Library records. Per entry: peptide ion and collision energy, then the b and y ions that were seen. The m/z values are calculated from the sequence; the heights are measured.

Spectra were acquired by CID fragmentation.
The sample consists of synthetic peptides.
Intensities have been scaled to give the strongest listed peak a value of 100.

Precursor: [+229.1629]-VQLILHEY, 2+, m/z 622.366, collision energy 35
329.239=1 "b(1)" | 448.183=16 "y(3)" | 457.297=3 "b(2)" | 458.250=1 "y(7)²⁺" |
467.308=50 "b(6)²⁺" | 531.829=100 "b(7)²⁺" | 561.267=8 "y(4)" | 570.381=11 "b(3)" |
674.351=1 "y(5)" | 683.465=38 "b(4)" | 796.549=83 "b(5)" | 933.608=11 "b(6)"

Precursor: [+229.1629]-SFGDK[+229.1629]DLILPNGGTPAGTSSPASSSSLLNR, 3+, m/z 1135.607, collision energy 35
402.246=2 "y(3)" | 464.271=2 "b(2)" | 497.292=1 "b(5)²⁺" | 515.330=2 "y(4)" |
516.278=1 "y(10)²⁺" | 554.806=73 "b(6)²⁺" | 602.362=4 "y(5)" | 611.348=30 "b(7)²⁺" |
636.319=23 "b(4)" | 653.833=11 "y(13)²⁺" | 667.890=65 "b(8)²⁺" | 689.394=4 "y(6)" |
717.863=2 "y(15)²⁺" | 724.432=100 "b(9)²⁺" | 766.389=19 "y(16)²⁺" | 772.958=3 "b(10)²⁺" |
776.426=6 "y(7)" | 816.913=2 "y(17)²⁺" | 829.980=6 "b(11)²⁺" | 845.424=1 "y(18)²⁺" |
858.490=5 "b(12)²⁺" | 863.458=9 "y(8)" | 873.935=1 "y(19)²⁺" | 887.001=12 "b(13)²⁺" |
930.956=1 "y(20)²⁺" | 934.495=5 "y(9)" | 937.525=21 "b(14)²⁺" | 979.482=43 "y(21)²⁺" |
986.051=3 "b(15)²⁺" | 993.577=2 "b(5)" | 1021.570=23 "b(16)²⁺" | 1031.548=38 "y(10)" |
1036.024=17 "y(22)²⁺" | 1050.080=8 "b(17)²⁺" | 1092.566=4 "y(23)²⁺" | 1100.604=14 "b(18)²⁺" |
1108.604=15 "b(6)" | 1118.580=11 "y(11)" | 1187.636=15 "b(20)²⁺" | 1205.612=19 "y(12)" |
1206.622=8 "y(25)²⁺" | 1221.688=6 "b(7)" | 1271.681=6 "b(22)²⁺" | 1306.660=12 "y(13)" |
1315.197=4 "b(23)²⁺" | 1334.772=30 "b(8)" | 1358.713=2 "b(24)²⁺" | 1363.681=19 "y(14)" |
1385.251=34 "y(26)²⁺" | 1434.718=6 "y(15)" | 1445.745=2 "b(26)²⁺" | 1447.856=66 "b(9)" |
1471.275=3 "y(28)²⁺" | 1502.287=4 "b(27)²⁺" | 1531.771=69 "y(16)" | 1544.909=2 "b(10)" |
1558.829=7 "b(28)²⁺" | 1615.851=6 "b(29)²⁺" | 1632.819=4 "y(17)" | 1658.952=3 "b(11)" |
1689.840=4 "y(18)" | 1715.973=2 "b(12)" | 1746.862=4 "y(19)" | 1772.995=2 "b(13)" |
1860.905=2 "y(20)" | 1874.042=9 "b(14)" | 1957.957=25 "y(21)"

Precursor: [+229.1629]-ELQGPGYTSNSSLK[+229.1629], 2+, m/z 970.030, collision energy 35
359.213=40 "b(1)" | 376.276=30 "y(1)" | 472.297=42 "b(2)" | 489.360=24 "y(2)" |
576.392=17 "y(3)" | 600.355=87 "b(3)" | 641.846=3 "y(10)²⁺" | 657.377=53 "b(4)" |
663.424=20 "y(4)" | 670.356=5 "y(11)²⁺" | 734.386=1 "y(12)²⁺" | 754.430=4 "b(5)" |
777.467=16 "y(5)" | 790.928=2 "y(13)²⁺" | 811.451=17 "b(6)" | 864.499=38 "y(6)" |
974.514=24 "b(7)" | 1075.562=17 "b(8)" | 1128.610=17 "y(8)" | 1162.594=6 "b(9)" |
1185.631=12 "y(9)" | 1276.637=13 "b(10)" | 1282.684=69 "y(10)" | 1339.706=100 "y(11)" |
1363.669=7 "b(11)" | 1450.701=29 "b(12)" | 1467.764=19 "y(12)" | 1563.785=18 "b(13)" |
1580.848=21 "y(13)"

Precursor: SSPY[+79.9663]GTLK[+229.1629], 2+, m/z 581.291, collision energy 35
376.276=5 "y(1)" | 489.360=4 "y(2)" | 494.259=100 "y(6)²⁺" | 515.154=2 "b(4)" |
537.775=1 "y(7)²⁺" | 572.175=26 "b(5)" | 647.429=2 "y(4)" | 673.223=1 "b(6)" |
786.307=2 "b(7)" | 987.511=2 "y(6)"

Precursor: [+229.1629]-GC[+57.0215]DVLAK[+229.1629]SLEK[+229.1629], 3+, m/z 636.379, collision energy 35
287.192=2 "b(1)" | 376.276=22 "y(1)" | 447.222=3 "b(2)" | 505.318=14 "y(2)" |
531.850=10 "y(5)²⁺" | 562.249=69 "b(3)" | 567.368=18 "y(6)²⁺" | 601.852=21 "b(7)²⁺" |
618.402=12 "y(3)" | 623.910=10 "y(7)²⁺" | 645.368=12 "b(8)²⁺" | 661.318=11 "b(4)" |
673.445=100 "y(8)²⁺" | 701.910=12 "b(9)²⁺" | 705.434=23 "y(4)" | 730.958=6 "y(9)²⁺" |
766.431=36 "b(10)²⁺" | 774.402=12 "b(5)" | 810.973=7 "y(10)²⁺" | 845.439=9 "b(6)" |
1062.692=2 "y(5)" | 1133.729=3 "y(6)" | 1246.813=2 "y(7)"

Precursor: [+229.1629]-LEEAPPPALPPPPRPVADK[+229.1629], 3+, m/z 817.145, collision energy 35
343.254=6 "b(1)" | 376.276=27 "y(1)" | 379.734=3 "y(5)²⁺" | 457.785=2 "y(6)²⁺" |
472.297=15 "b(2)" | 491.303=1 "y(2)" | 554.837=5 "y(8)²⁺" | 562.340=2 "y(3)" |
601.339=51 "b(3)" | 603.364=9 "y(9)²⁺" | 651.890=100 "y(10)²⁺" | 672.377=92 "b(4)" |
708.432=8 "y(11)²⁺" | 743.951=2 "y(12)²⁺" | 758.461=8 "y(5)" | 769.429=12 "b(5)" |
792.477=13 "y(13)²⁺" | 841.004=24 "y(14)²⁺" | 846.488=8 "b(14)²⁺" | 889.530=92 "y(15)²⁺" |
925.049=24 "y(16)²⁺" | 980.067=3 "b(17)²⁺" | 989.570=8 "y(17)²⁺" | 1034.572=12 "b(8)" |
1037.580=44 "b(18)²⁺" | 1054.091=11 "y(18)²⁺" | 1108.668=3 "y(8)" | 1147.656=42 "b(9)" |
1205.720=10 "y(9)" | 1302.773=39 "y(10)" | 1415.857=2 "y(11)" | 1583.947=4 "y(13)" |
1681.000=1 "y(14)"

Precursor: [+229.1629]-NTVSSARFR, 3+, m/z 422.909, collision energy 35
175.119=36 "y(1)" | 239.648=2 "y(3)²⁺" | 275.166=8 "y(4)²⁺" | 318.682=10 "y(5)²⁺" |
322.187=18 "y(2)" | 344.213=29 "b(1)" | 362.198=17 "y(6)²⁺" | 411.733=53 "y(7)²⁺" |
445.261=100 "b(2)" | 462.257=18 "y(8)²⁺" | 473.269=48 "b(7)²⁺" | 478.288=4 "y(3)" |
544.329=28 "b(3)" | 546.804=40 "b(8)²⁺" | 549.326=5 "y(4)" | 631.361=12 "b(4)" |
636.358=6 "y(5)" | 718.393=4 "b(5)" | 723.390=9 "y(6)" | 789.430=2 "b(6)" |
822.458=1 "y(7)"

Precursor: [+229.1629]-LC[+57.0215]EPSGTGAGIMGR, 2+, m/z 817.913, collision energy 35
343.254=12 "b(1)" | 363.181=3 "y(3)" | 476.265=3 "y(4)" | 502.253=2 "y(11)²⁺" |
503.285=21 "b(2)" | 533.286=4 "y(5)" | 604.324=30 "y(6)" | 632.328=61 "b(3)" |
646.790=2 "y(13)²⁺" | 661.345=9 "y(7)" | 729.380=8 "b(4)" | 762.393=6 "y(8)" |
873.434=4 "b(6)" | 906.446=5 "y(10)" | 974.481=6 "b(7)" | 1003.499=100 "y(11)" |
1031.503=5 "b(8)" | 1102.540=11 "b(9)" | 1132.542=13 "y(12)" | 1159.562=14 "b(10)" |
1272.646=11 "b(11)" | 1292.572=32 "y(13)" | 1403.686=4 "b(12)" | 1460.708=9 "b(13)"

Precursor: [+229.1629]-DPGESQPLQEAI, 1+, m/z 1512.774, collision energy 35
499.271=7 "b(3)" | 628.314=22 "b(4)" | 670.377=15 "y(6)" | 715.346=14 "b(5)" |
798.436=2 "y(7)" | 843.405=73 "b(6)" | 940.457=8 "b(7)" | 1053.541=26 "b(8)" |
1168.584=100 "y(11)" | 1181.600=45 "b(9)" | 1310.643=69 "b(10)" | 1381.680=53 "b(11)"

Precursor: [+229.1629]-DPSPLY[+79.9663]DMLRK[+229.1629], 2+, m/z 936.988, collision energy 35
345.197=37 "b(1)" | 376.276=10 "y(1)" | 529.282=7 "b(3)" | 532.377=2 "y(2)" |
624.325=5 "y(7)²⁺" | 645.461=2 "y(3)" | 672.851=10 "y(8)²⁺" | 716.367=64 "y(9)²⁺" |
739.419=3 "b(5)" | 749.354=6 "b(10)²⁺" | 764.893=100 "y(10)²⁺" | 776.501=35 "y(4)" |
891.528=7 "y(5)" | 982.448=2 "b(6)" | 1097.475=19 "b(7)" | 1134.558=1 "y(6)" |
1228.516=1 "b(8)" | 1247.642=2 "y(7)" | 1341.600=2 "b(9)" | 1344.695=6 "y(8)" |
1431.727=14 "y(9)" | 1497.701=3 "b(10)" | 1528.780=42 "y(10)"

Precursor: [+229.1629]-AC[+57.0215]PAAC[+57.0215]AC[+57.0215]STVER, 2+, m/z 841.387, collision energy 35
301.207=17 "b(1)" | 403.230=2 "y(3)" | 461.238=43 "b(2)" | 504.278=3 "y(4)" |
558.291=3 "b(3)" | 591.310=7 "y(5)" | 611.271=2 "y(11)²⁺" | 629.328=19 "b(4)" |
691.286=4 "y(12)²⁺" | 700.365=26 "b(5)" | 751.340=8 "y(6)" | 822.377=9 "y(7)" |
860.396=15 "b(6)" | 931.433=17 "b(7)" | 982.408=23 "y(8)" | 1053.445=21 "y(9)" |
1091.463=12 "b(8)" | 1124.482=9 "y(10)" | 1178.495=6 "b(9)" | 1221.535=100 "y(11)" |
1279.543=7 "b(10)" | 1378.611=6 "b(11)" | 1381.566=35 "y(12)" | 1507.654=22 "b(12)"

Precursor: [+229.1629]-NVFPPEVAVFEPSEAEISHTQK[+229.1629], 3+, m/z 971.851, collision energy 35
344.213=16 "b(1)" | 371.724=4 "y(4)²⁺" | 376.276=14 "y(1)" | 415.240=11 "y(5)²⁺" |
443.282=25 "b(2)" | 471.782=4 "y(6)²⁺" | 504.334=13 "y(2)" | 536.303=2 "y(7)²⁺" |
571.822=12 "y(8)²⁺" | 590.350=100 "b(3)" | 605.382=32 "y(3)" | 636.343=2 "y(9)²⁺" |
679.859=1 "y(10)²⁺" | 687.403=5 "b(4)" | 728.386=88 "y(11)²⁺" | 742.441=25 "y(4)" |
784.456=15 "b(5)" | 792.907=9 "y(12)²⁺" | 829.473=59 "y(5)" | 866.441=17 "y(13)²⁺" |
913.498=47 "b(6)" | 915.975=10 "y(14)²⁺" | 942.557=21 "y(6)" | 951.494=8 "y(15)²⁺" |
1001.028=5 "y(16)²⁺" | 1012.567=20 "b(7)" | 1065.549=2 "y(17)²⁺" | 1071.600=17 "y(7)" |
1083.604=28 "b(8)" | 1114.076=5 "y(18)²⁺" | 1142.637=22 "y(8)" | 1155.086=5 "b(19)²⁺" |
1162.602=79 "y(19)²⁺" | 1182.672=32 "b(9)" | 1205.610=14 "b(20)²⁺" | 1236.136=18 "y(20)²⁺" |
1269.639=12 "b(21)²⁺" | 1271.679=3 "y(9)" | 1285.671=3 "y(21)²⁺" | 1329.740=18 "b(10)" |
1358.711=7 "y(10)" | 1455.764=68 "y(11)" | 1458.783=54 "b(11)" | 1584.807=9 "y(12)" |
1731.875=11 "y(13)" | 1771.910=2 "b(14)" | 1830.943=1 "y(14)" | 1901.981=1 "y(15)" |
1971.990=1 "b(16)"